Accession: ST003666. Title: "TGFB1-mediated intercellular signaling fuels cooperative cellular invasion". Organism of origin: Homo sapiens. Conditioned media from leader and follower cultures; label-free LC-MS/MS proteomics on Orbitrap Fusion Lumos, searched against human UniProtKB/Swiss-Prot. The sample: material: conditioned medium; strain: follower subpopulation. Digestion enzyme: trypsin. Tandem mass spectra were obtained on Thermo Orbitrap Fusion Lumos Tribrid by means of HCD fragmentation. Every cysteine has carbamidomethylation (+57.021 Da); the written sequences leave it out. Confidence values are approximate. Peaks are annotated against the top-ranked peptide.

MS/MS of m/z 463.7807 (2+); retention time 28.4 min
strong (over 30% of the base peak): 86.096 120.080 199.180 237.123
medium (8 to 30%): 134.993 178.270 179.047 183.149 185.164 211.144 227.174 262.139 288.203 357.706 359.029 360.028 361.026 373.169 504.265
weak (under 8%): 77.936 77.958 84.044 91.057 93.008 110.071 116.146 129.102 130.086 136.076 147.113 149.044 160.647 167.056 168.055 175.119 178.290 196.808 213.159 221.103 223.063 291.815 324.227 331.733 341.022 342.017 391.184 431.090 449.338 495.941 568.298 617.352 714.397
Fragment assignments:
m/z 84.04: E-18 immonium
m/z 86.10: L/I immonium
m/z 129.10: y1-18
m/z 130.09: y1-17
m/z 147.11: y1
m/z 185.16: a2
m/z 213.16: b2
m/z 262.14: y2
m/z 324.23: internal LPL
m/z 357.71: y6^2
m/z 373.17: y3-18
m/z 391.18: y3
m/z 504.27: y4
m/z 568.30: internal PLLED
m/z 617.35: y5
m/z 714.40: y6
Candidates, best first:
1. VLPLLEDK (98%)
Modifications: none
Chemical formula: C43H75N9O13
Monoisotopic mass: 925.5484 Da
Precursor error: -1.7 ppm
Explained intensity: 31%
Backbone bonds with an ion: 6 of 7
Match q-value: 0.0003
Precursor neutral mass: 925.547 Da
Specificity: one end was not made by the enzyme
Order taken from the database: V1-L2